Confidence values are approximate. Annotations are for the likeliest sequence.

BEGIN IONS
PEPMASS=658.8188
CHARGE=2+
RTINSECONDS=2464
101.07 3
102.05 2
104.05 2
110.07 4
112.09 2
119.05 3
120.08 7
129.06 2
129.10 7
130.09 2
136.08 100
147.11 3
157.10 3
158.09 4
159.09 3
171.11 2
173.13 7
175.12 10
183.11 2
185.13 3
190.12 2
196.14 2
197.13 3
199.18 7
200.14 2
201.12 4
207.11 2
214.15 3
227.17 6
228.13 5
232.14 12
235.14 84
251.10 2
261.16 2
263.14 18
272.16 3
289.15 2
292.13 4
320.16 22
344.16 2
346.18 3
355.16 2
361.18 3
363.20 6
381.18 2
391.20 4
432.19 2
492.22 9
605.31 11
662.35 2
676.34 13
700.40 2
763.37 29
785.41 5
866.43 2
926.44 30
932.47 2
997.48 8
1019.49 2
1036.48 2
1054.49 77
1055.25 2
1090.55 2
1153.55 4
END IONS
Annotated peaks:
* 175.12 = y1
* 232.14 = y2
* 361.18 = y3
* 492.22 = y4
* 605.31 = y5
* 676.34 = y6
* 763.37 = y7
* 926.44 = y8
* 997.48 = y9
* 1054.49 = y10
* 263.14 = b2
* 320.16 = b3
* 391.20 = b4
* 158.09 = y1-NH3
* 344.16 = y3-NH3
* 1036.48 = y10-H2O
* 235.14 = a2
* 363.20 = a4
* 101.07 = internal-GA-CO
* 129.06 = internal-GA
* 129.10 = internal-VG-CO
* 157.10 = internal-VG
* 185.13 = internal-AL
* 228.13 = internal-VGA
* 251.10 = internal-YS
* 272.16 = internal-SAL
* 292.13 = internal-GAY
* 102.05 = imm(E)
* 104.05 = imm(M)
* 112.09 = imm(R-NH3)
* 136.08 = imm(Y)
ID: YVGAYSALMEGR
Est. probability: 0.99
Mods: none; Molecular formula: C58H89N15O18S; Calculated mass: 1315.6231 Da; Error: -0.0 ppm; Intensity explained: 83%; Bond coverage: 10 of 11; Measured neutral mass: 1315.623 Da

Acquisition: The proteins had been digested by trypsin. The mass spectrometer was Q Exactive HF-X.